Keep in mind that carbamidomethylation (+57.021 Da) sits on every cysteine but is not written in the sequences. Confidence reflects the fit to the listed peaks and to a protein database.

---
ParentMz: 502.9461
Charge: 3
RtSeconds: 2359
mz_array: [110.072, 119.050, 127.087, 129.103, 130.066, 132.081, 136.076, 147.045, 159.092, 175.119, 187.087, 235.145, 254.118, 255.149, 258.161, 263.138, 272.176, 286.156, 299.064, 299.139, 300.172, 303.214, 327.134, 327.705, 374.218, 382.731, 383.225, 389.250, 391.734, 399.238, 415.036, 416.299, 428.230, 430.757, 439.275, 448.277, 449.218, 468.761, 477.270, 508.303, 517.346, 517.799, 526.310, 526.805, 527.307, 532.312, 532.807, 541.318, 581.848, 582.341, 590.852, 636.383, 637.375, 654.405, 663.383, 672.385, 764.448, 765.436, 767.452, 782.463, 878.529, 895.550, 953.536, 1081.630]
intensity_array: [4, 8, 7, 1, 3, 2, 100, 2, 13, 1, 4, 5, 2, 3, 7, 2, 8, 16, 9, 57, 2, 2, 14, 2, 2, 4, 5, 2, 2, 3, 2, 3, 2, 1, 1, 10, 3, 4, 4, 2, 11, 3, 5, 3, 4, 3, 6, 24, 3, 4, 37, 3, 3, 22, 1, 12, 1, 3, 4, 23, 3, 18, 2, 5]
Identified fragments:
303.214	y2 +RK
416.299	y3 +L
517.346	y4 +T
654.405	y5 +H
327.705	y5²⁺
782.463	y6 +Q
391.734	y6²⁺
895.550	y7 +L
448.277	y7²⁺
1081.630	y8 +W
541.318	y8²⁺
590.852	y9²⁺ +V
672.385	y10²⁺ +Y
327.134	b2 +YY
129.103	y1-H2O
637.375	y5-NH3
764.448	y6-H2O
765.436	y6-NH3
382.731	y6-H2O²⁺
383.225	y6-NH3²⁺
878.529	y7-NH3
439.275	y7-H2O²⁺
532.312	y8-H2O²⁺
532.807	y8-NH3²⁺
581.848	y9-H2O²⁺
582.341	y9-NH3²⁺
663.383	y10-H2O²⁺
299.139	a2
235.145	int. YV-CO
258.161	int. VW-CO
263.138	int. YV
272.176	int. WL-CO
286.156	int. VW
300.172	int. WL
399.238	int. VWL
428.230	int. WLQ
449.218	int. YVW
508.303	int. HTLR
110.072	H immonium
136.076	Y immonium
159.092	W immonium
Assignment: YYVWLQHTLRK (very strong)
Mods: none
Error: +1.4 ppm
Share of listed intensity explained: 85%
Taxon: Homo sapiens
Stretches of unproven order: R10-K11

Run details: The specimen is from Homo sapiens. Proteins were cut into peptides with trypsin. MS/MS fragmentation: HCD.